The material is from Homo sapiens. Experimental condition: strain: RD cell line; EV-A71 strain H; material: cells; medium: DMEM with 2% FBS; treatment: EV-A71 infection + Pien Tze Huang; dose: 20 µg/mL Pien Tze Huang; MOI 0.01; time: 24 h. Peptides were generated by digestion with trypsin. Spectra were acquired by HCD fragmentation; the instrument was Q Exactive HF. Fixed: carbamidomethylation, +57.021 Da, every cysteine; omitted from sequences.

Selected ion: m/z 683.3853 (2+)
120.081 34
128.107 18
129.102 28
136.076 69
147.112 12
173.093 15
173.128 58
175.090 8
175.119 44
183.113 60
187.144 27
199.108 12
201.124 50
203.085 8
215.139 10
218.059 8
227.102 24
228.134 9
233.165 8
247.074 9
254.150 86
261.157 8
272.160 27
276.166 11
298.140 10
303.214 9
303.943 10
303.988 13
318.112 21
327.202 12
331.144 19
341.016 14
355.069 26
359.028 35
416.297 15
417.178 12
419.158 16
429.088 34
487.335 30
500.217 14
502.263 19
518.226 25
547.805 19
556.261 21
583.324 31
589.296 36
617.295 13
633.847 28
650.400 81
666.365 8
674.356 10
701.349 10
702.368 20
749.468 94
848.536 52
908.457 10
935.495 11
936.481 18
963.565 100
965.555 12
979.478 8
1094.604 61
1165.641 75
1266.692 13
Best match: VTAMDVVYALKR, probability 0.99
PTMs: none
Theoretical neutral mass: 1364.7486 Da
Matched intensity: 67%
Bond coverage: 11 of 11
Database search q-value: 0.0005
Peptide ends: one end was not made by the enzyme
Order not fixed by the main ion series: none
Fragment ions: 136.08 -> imm Y, 173.09 -> int. TA, 173.13 -> a2, 175.09 -> int. AM-CO, 175.12 -> y1, 183.11 -> b2-H2O, 201.12 -> b2, 203.09 -> int. AM, 247.07 -> int. MD, 254.15 -> b3-H2O, 272.16 -> b3, 303.21 -> y2, 318.11 -> int. AMD, 416.30 -> y3, 417.18 -> int. AMDV, 419.16 -> int. TAMD, 487.34 -> y4, 500.22 -> b5-H2O, 518.23 -> b5, 547.81 -> y9++, 583.32 -> y10++, 617.30 -> b6, 633.85 -> y11++, 650.40 -> y5, 749.47 -> y6, 848.54 -> y7, 963.57 -> y8, 1094.60 -> y9, 1165.64 -> y10, 1266.69 -> y11